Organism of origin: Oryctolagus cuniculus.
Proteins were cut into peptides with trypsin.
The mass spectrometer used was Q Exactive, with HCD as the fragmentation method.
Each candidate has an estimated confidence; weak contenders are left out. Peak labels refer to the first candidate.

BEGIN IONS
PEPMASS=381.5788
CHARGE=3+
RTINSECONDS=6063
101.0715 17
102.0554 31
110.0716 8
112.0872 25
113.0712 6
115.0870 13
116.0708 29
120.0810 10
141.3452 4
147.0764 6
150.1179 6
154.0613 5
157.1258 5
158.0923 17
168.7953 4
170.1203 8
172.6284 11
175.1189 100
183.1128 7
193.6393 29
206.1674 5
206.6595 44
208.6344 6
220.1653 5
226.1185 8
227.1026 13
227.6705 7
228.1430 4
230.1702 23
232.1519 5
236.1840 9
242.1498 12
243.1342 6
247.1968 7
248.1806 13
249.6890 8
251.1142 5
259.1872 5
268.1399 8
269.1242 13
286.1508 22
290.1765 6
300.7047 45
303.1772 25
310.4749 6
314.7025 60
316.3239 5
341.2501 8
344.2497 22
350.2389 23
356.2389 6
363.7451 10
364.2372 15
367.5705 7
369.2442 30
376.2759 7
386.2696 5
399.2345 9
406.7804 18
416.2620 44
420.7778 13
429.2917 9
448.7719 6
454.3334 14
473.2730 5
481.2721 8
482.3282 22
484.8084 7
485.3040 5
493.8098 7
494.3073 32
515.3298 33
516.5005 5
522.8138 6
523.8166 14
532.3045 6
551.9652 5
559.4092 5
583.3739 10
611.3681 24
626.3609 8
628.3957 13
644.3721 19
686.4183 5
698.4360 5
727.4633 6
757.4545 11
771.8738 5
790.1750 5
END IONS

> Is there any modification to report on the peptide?
Yes, this peptide carries a TMT 6/10/11-plex tag on the N-terminus.

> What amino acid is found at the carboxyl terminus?
Arginine (R).

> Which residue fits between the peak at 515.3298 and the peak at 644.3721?
The observed gap, 129.0423, agrees with the residue mass of glutamate (E), 129.0426.

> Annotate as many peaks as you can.
y1 +R at 175.1189, y2 +Q at 303.1772, y3 +L at 416.2620, y3(2+) at 208.6344, y4 +V at 515.3298, y5 +E at 644.3721, y6 +I at 757.4545, b1 +(tmt)-R at 386.2696, b1(2+) at 193.6393, b3 +IE at 628.3957, b3(2+) at 314.7025, b4 +V at 727.4633, b4(2+) at 364.2372, b5(2+) +L at 420.7778, b6(2+) +Q at 484.8084, y1-NH3 at 158.0923, y2-NH3 at 286.1508, y3-NH3 at 399.2345, y5-H2O at 626.3609, b2-NH3 at 482.3282, b3-NH3 at 611.3681, imm(Q) at 101.0715, imm(E) at 102.0554, imm(R-NH3) at 112.0872, tag ion at 230.1702

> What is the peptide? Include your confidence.
1. (tmt)-RIEVLQR | high, 99%

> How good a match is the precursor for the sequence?
Error in ppm: +1.0 (calculated m/z 381.5784).

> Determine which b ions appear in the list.
b1, b3, b4, b5 and b6.

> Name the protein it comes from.
Fibrinogen alpha chain (FGA, G1T0X2), residues 137 to 143.